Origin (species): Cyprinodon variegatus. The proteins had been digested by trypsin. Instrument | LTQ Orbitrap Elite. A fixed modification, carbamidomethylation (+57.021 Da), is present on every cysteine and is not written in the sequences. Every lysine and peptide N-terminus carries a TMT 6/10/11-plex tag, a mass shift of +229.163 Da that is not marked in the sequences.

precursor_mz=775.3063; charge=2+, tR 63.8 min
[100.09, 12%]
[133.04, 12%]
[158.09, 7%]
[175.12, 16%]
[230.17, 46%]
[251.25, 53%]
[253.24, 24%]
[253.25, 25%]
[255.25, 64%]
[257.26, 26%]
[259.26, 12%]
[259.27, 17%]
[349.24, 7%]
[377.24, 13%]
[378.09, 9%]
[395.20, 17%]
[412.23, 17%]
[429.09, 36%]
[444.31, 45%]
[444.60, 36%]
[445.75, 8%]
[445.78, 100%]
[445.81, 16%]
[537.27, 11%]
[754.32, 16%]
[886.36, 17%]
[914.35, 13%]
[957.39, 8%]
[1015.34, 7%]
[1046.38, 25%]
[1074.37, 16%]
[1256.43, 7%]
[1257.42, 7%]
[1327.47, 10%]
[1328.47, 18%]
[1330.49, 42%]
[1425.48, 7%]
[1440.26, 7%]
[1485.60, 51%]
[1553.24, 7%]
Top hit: FCCGCCPGM[Oxidation]R [85%]
Precursor error: +0.9 ppm | Intensity explained: 22% | Backbone bonds with an ion: 6 of 9 | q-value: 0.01 | Source protein: Hepcidin-like (A0A3Q2C927) | Protein positions: 70-79 | Species: Cyprinodon variegatus | Neutral mass: 1548.598 Da
Fragment annotation:
mz,ion
133.04,immonium C(cam)
158.09,y1-NH3
175.12,y1
230.17,whole tag
349.24,a1
377.24,b1
412.23,y4-CH4SO
537.27,b2
754.32,b4
886.36,a5
914.35,b5
1074.37,b6